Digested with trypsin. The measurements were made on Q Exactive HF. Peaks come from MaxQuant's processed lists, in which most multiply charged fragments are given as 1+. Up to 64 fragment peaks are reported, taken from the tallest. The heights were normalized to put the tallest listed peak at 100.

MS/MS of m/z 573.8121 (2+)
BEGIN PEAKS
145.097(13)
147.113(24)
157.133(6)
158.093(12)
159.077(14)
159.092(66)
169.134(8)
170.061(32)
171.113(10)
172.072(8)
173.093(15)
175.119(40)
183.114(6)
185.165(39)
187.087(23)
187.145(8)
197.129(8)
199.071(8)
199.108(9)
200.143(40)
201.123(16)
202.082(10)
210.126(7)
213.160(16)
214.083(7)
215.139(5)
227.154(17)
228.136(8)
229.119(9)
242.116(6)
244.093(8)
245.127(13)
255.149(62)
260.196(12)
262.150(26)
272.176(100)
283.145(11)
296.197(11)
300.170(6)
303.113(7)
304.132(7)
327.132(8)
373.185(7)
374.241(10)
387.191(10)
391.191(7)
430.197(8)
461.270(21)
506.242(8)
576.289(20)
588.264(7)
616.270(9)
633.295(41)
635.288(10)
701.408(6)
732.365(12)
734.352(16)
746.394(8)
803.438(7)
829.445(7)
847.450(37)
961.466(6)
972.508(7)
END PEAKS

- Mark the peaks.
  147.113 -> y1, 159.092 -> imm. W, 260.196 -> y2, 272.176 -> a2, 300.170 -> b2, 374.241 -> y3, 461.270 -> y4, 576.289 -> y5, 746.394 -> y7, 829.445 -> y8-H2O, 847.450 -> y8

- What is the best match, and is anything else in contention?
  {"WITGLDSNLK": "99%"}

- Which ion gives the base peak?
  The ion a2 gives the peak at m/z 272.176; it corresponds to the first 2 residues (WI), charge 1+, minus CO.

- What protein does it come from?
  MAX gene-associated protein (MGA, Q8IWI9), residues 111 to 120.

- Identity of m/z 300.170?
  The peak at m/z 300.170 is the ion b2, which here means the first 2 residues (WI), charge 1+.

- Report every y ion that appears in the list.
  y1, y2, y3, y4, y5, y7 and y8.